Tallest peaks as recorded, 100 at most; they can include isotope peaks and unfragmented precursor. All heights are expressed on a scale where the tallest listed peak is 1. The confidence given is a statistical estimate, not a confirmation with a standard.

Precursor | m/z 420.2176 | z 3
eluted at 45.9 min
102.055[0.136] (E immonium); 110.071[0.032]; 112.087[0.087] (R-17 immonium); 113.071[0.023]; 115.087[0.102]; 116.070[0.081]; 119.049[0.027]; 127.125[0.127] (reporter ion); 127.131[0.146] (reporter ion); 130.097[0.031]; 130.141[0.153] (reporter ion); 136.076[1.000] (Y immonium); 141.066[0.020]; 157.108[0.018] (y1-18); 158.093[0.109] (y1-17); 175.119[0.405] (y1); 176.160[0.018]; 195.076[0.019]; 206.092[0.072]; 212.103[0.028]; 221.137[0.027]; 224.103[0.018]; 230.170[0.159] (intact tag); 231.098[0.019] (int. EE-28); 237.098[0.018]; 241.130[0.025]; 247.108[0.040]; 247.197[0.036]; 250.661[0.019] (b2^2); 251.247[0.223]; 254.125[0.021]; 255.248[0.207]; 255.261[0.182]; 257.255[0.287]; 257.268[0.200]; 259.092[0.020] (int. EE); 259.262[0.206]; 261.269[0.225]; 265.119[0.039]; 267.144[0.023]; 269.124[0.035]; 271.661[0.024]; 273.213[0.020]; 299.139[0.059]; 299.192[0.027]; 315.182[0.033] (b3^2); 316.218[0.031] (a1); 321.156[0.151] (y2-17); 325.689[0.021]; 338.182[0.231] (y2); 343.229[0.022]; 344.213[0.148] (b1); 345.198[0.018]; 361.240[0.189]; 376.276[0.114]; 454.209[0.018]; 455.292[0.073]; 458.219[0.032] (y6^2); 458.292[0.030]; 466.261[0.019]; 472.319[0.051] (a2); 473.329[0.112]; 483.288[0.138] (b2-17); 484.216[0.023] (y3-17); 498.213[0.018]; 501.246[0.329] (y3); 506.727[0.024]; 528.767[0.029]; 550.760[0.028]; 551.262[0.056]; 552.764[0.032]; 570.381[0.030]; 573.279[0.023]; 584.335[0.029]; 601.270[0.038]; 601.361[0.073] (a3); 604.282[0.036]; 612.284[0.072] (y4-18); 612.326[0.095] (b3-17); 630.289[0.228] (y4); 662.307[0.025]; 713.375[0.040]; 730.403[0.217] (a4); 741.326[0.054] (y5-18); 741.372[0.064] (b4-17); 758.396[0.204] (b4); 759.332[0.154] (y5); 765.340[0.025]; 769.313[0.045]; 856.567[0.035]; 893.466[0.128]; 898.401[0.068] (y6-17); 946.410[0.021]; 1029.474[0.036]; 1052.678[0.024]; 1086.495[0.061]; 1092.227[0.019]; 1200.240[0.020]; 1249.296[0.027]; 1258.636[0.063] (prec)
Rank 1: [TMT6plex]-NREEYYR
How sure: very high
Modifications: a TMT 6/10/11-plex tag on the N-terminus; Theoretical neutral mass: 1257.6305 Da; Error: +0.4 ppm; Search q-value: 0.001; Residues the ladder does not order: none

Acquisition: Source species: Mytilus galloprovincialis. Sample conditions: material: oocytes; multiplexed conditions: seawater control, DMSO 1.5 M, ethylene glycol 1.5 M, each cryoprotectant with flash freezing or monitored slow freezing; fraction: 1. Peptides were generated by digestion with trypsin. Source instrument: LTQ Orbitrap Elite.